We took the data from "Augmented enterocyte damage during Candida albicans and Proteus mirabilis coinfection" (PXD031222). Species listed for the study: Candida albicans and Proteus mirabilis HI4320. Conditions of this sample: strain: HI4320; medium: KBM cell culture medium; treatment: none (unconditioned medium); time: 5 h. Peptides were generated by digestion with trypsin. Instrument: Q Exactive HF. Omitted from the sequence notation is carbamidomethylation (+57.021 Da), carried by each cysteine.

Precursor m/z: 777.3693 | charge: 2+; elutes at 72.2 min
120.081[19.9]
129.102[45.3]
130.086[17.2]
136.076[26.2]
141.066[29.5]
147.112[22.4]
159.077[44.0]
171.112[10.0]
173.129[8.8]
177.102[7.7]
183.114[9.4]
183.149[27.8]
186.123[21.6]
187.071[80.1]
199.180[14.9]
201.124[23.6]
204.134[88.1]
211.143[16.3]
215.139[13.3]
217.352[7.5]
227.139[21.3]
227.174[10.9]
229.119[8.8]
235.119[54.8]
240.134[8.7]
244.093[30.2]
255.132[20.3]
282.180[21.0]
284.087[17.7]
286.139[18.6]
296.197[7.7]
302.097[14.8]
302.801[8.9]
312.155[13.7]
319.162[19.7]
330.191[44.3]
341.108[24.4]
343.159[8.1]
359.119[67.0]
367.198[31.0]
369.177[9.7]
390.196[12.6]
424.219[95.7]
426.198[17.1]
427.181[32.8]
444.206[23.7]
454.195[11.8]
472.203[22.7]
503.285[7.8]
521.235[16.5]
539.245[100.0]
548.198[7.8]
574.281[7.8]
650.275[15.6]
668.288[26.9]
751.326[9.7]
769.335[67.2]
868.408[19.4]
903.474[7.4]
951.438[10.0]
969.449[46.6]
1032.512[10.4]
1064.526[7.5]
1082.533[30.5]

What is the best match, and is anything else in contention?
GEGDILTVTEN[Deamidated]GYGK - 0.99

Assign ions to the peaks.
- y1, 147.112
- y2, 204.134
- y3, 367.198
- y4, 424.219
- y5, 539.245
- y6, 668.288
- y7, 769.335
- y8, 868.408
- y9, 969.449
- y10, 1082.533
- b2, 187.071
- b3, 244.093
- b4, 359.119
- b5, 472.203
- y1-18, 129.102
- y1-17, 130.086
- y2-18, 186.123
- y6-18, 650.275
- y7-18, 751.326
- y9-18, 951.438
- y10-18, 1064.526
- b4-18, 341.108
- b5-18, 454.195
- a2, 159.077
- a5, 444.206
- internal TV-28, 173.129
- internal TV-18, 183.114
- internal IL-28, 199.180
- internal TV, 201.124
- internal LT, 215.139
- internal IL, 227.174
- internal DI, 229.119
- internal EGD-18, 284.087
- internal GDI, 286.139
- internal EGD, 302.097
- Imm-Y, 136.076

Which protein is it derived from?
DNA gyrase subunit A (gyrA, B4EZ29, Proteus mirabilis), residues 741 to 755.